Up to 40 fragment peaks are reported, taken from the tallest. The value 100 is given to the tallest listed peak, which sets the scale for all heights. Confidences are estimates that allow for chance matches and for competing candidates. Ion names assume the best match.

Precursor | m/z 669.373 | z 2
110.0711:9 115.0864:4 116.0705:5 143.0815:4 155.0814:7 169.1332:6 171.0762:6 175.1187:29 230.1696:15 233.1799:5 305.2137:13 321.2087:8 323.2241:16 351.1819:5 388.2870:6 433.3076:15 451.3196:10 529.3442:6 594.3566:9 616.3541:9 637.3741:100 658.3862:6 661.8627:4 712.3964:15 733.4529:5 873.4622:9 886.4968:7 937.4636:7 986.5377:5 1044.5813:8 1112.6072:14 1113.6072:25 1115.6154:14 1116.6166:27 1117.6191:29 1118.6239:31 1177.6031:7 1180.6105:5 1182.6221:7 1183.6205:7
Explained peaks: {"y1 +R": 175.1187, "y4 +QLI": 529.3442, "y5 +E": 658.3862, "y7 +VE": 886.4968, "b5": 937.4636, "b5-CH4SO": 873.4622, "precursor-CH4SO²⁺": 637.3741, "cleaved tag": 305.2137}
Candidate: [+304.2071]-M[+15.9949]VEEQLIR
Confidence: 90%
Chemical formula: C51[13C]7H101N13[15N]2O18S
Calculated monoisotopic mass: 1336.7345 Da
Bonds covered: 5 of 7
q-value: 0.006
Taxon: Homo sapiens
Residues the ladder does not order: V2-E3

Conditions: Derived from Homo sapiens. The proteins underwent trypsin digestion. MS2 spectra: HCD, acquired on Orbitrap Exploris 480.